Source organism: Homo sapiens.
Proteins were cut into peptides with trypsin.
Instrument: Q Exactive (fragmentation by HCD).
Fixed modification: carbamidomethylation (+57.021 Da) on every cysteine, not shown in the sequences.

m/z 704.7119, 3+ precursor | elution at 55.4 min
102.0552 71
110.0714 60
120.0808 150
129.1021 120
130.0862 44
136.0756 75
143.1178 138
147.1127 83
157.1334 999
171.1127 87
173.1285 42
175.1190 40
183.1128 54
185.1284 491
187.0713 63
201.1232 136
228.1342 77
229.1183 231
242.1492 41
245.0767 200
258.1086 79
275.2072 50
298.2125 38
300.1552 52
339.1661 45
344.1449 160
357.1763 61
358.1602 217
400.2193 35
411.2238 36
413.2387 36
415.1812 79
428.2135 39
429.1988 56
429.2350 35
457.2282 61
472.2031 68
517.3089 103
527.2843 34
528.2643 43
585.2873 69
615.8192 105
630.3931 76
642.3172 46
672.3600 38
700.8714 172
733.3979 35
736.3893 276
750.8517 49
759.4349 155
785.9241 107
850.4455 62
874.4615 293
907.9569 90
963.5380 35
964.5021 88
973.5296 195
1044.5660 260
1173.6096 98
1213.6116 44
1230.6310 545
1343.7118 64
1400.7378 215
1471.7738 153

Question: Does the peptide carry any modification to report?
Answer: No reportable modification.

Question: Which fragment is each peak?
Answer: 102.0552 E immonium, 129.1021 y1-H2O, 130.0862 y1-NH3, 143.1178 VA-CO internal, 147.1127 y1, 157.1334 a2, 171.1127 VA internal, 185.1284 b2, 187.0713 GE internal, 201.1232 LD-CO internal, 228.1342 LN internal, 229.1183 LD internal, 242.1492 AGL internal, 245.0767 DE internal, 258.1086 GEA internal, 275.2072 y2, 298.2125 b3, 300.1552 EVA internal, 339.1661 ELN-H2O internal, 344.1449 DEV internal, 357.1763 ELN internal, 358.1602 LDE internal, 413.2387 b4, 415.1812 DEVA internal, 457.2282 LDEV internal, 472.2031 DELN internal, 517.3089 y4, 615.8192 y11++, 630.3931 y5, 672.3600 y12++, 700.8714 y13++, 736.3893 y14++, 759.4349 y6, 785.9241 y15++, 850.4455 y16++, 874.4615 y7, 907.9569 y17++, 964.5021 y18++, 973.5296 y8, 1044.5660 y9, 1173.6096 y10, 1213.6116 y11-NH3, 1230.6310 y11, 1343.7118 y12, 1400.7378 y13, 1471.7738 y14

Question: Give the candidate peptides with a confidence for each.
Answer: AILDEVAGLGEAVDELNQKK
Chance of being right: 99%

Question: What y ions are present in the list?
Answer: y1, y2, y4, y5, y6, y7, y8, y9, y10, y11, y12, y13, y14, y15, y16, y17 and y18.